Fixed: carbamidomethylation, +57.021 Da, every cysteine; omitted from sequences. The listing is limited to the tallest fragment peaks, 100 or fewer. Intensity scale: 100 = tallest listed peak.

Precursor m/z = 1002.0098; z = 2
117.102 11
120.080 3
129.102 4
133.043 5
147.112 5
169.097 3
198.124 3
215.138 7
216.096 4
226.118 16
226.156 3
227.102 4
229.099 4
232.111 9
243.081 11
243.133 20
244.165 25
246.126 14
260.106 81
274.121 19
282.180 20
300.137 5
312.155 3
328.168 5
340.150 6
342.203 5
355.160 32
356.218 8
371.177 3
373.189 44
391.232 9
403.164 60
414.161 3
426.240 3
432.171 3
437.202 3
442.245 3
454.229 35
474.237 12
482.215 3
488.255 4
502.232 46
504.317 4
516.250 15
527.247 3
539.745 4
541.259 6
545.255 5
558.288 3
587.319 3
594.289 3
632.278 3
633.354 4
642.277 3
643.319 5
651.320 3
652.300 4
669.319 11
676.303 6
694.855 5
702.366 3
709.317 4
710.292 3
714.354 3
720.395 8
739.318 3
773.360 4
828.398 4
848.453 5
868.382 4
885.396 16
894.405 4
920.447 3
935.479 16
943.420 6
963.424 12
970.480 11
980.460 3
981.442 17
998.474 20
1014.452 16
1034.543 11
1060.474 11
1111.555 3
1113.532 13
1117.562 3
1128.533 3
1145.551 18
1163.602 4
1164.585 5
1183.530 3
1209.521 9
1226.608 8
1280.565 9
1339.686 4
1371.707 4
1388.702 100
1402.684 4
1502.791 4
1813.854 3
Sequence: VCLEIPQEVSQSELFPK
Estimated confidence: firm
Lower-ranked matches: none
Chemical formula: C89H143N21O29S
Mass error: -1.5 ppm
Intensity explained: 55%
Neutral mass: 2002.005 Da
Order not shown by the fragments: V1-C2, P6-Q7
Peak labels: immonium F = 120.080, y1-18 = 129.102, immonium C(cam) = 133.043, y1 = 147.112, y2-18 = 226.156, a2 = 232.111, y2 = 244.165, b2 = 260.106, internal PQE = 355.160, internal LEI = 356.218, b3 = 373.189, y3 = 391.232, internal CLE = 403.164, internal SQSE = 432.171, internal PQEV = 454.229, a4 = 474.237, b4 = 502.232, y4 = 504.317, internal CLEI = 516.250, internal PQEVS = 541.259, y5 = 633.354, internal PQEVSQ = 669.319, y12^2 = 694.855, y6 = 720.395, y7 = 848.453, y8 = 935.479, y9 = 1034.543, y10 = 1163.602, y12 = 1388.702

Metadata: The digesting enzyme was trypsin. Note that the instrument was Orbitrap Fusion Lumos.